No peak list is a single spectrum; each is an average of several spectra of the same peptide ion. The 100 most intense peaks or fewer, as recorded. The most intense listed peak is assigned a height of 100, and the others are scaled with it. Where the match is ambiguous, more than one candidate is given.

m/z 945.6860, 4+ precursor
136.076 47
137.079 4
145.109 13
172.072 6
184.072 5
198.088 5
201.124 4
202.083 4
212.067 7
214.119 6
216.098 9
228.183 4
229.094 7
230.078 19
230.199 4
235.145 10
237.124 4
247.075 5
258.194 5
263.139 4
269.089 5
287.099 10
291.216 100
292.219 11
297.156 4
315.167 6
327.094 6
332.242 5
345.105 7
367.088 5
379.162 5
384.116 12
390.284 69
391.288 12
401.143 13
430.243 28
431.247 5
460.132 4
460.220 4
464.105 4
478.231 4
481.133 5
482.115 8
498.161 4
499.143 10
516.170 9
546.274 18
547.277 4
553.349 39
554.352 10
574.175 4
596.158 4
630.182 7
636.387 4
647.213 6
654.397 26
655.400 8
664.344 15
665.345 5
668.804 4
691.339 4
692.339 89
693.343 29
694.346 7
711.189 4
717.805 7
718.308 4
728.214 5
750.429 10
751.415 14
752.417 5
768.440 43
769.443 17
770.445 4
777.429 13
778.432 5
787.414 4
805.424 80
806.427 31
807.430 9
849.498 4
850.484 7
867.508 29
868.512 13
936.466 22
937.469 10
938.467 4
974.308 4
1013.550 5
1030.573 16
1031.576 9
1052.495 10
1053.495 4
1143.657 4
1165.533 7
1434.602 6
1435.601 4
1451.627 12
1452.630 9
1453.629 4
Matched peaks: 291.216 y1+ +K(itraq4) | 390.284 y2+ +V | 553.349 y3+ +Y | 654.397 y4+ +T | 768.440 y5+ +N | 867.508 y6+ +V | 1030.573 y7+ +Y | 1143.657 y8+ +L | 258.194 b1+ +(itraq4)-I | 430.243 b3+ +GD | 692.339 b5+ +DF | 805.424 b6+ +I | 936.466 b7+ +M | 1165.533 b9+ +DN | 1451.627 b12+ +NGD | 636.387 y4-H2O+ | 750.429 y5-H2O+ | 751.415 y5-NH3+ | 849.498 y6-H2O+ | 850.484 y6-NH3+ | 1013.550 y7-NH3+ | 787.414 b6-H2O+ | 1434.602 b12-NH3+ | 230.199 a1+ | 664.344 a5+ | 777.429 a6+ | 172.072 int NG | 198.088 int NT-H2O | 202.083 int DN-CO | 214.119 int VN | 216.098 int NT | 229.094 int NN | 230.078 int DN | 235.145 int YV-CO | 247.075 int MD | 263.139 int YV | 287.099 int NGD | 297.156 int VNT-H2O | 315.167 int VNT | 345.105 int NDD | 379.162 int NTY | 401.143 int DNNG | 460.132 int DDND | 478.231 int YVNT | 136.076 imm. Y | 145.109 tag ion | 137.079 imm. Y M+1 | 292.219 y1+ M+1 | 391.288 y2+ M+1 | 431.247 b3+ M+1 | 554.352 y3+ M+1 | 655.400 y4+ M+1 | 665.345 a5+ M+1 | 693.343 b5+ M+1 | 694.346 b5+ M+2 | 752.417 y5-NH3+ M+1 | 769.443 y5+ M+1 | 770.445 y5+ M+2 | 778.432 a6+ M+1 | 806.427 b6+ M+1 | 807.430 b6+ M+2 | 868.512 y6+ M+1 | 937.469 b7+ M+1 | 938.467 b7+ M+2 | 1031.576 y7+ M+1 | 1435.601 b12-NH3+ M+1 | 1452.630 b12+ M+1 | 1453.629 b12+ M+2
Suggested sequence: (itraq4)-IGDDFIMDNNGDLVNDGNNDDNDLYVNTYVK(itraq4)
Estimated confidence: confident, 99%
Molecular formula: C155[13C]6H243N41[15N]2O60S | Theoretical neutral mass: 3778.7148 Da | Cleavages seen: 15 of 30 | Residues the ladder does not order: G2-D3, D4-F5, D8-N9, N10-D12, L13-D23

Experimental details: The biological material was derived from Plasmodium falciparum. Which fragmentation method? HCD.